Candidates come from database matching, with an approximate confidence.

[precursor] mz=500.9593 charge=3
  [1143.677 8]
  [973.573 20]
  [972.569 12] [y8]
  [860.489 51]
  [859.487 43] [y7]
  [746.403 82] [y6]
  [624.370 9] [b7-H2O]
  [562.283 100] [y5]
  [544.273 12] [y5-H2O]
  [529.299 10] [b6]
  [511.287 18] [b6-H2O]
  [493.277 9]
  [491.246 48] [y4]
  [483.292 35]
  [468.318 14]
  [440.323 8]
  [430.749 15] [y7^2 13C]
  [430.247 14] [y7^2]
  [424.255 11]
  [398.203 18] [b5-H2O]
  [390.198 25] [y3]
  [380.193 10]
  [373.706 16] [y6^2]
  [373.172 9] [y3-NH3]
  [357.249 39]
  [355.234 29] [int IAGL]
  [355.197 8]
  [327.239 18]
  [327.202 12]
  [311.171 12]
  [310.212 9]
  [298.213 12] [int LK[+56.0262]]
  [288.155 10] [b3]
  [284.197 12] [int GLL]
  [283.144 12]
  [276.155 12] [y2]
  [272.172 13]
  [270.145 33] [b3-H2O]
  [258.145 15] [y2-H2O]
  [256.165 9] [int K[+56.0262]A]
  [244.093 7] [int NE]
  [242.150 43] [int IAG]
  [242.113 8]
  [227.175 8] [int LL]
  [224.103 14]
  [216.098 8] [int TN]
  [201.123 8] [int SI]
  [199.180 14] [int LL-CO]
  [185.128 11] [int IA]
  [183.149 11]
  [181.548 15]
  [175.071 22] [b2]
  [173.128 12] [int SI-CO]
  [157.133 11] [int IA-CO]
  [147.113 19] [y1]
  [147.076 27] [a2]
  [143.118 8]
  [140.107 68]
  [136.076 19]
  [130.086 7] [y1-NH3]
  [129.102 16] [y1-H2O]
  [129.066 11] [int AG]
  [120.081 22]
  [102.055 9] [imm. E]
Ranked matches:
  SSIAGLLLK[+56.0262]ATNEK | 90%
Modifications: propionylation on K9
Elemental formula: C66H117N17O22
Matched intensity: 64%
Taxon: Homo sapiens

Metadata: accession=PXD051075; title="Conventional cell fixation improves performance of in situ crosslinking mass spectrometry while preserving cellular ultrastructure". Organisms in this study: Escherichia coli and Homo sapiens. Live, formaldehyde-fixed or fixed+permeabilized A549 cells labeled with 1 mM NHS ester for 30 min, Tris-quenched, formaldehyde reversed by boiling, SP3 cleanup, trypsin digest, C18 ZipTip; nanoLC C18 50 cm, Orbitrap Eclipse DDA stepped HCD. Experimental condition: strain: A549; material: cells; treatment: no fixation; dose: 1 mM labeling reagent; time: 30 min labeling; medium: Ham's F-12K with 10% FBS. The proteins were cleaved with trypsin. Run on Orbitrap Eclipse, fragmented with HCD.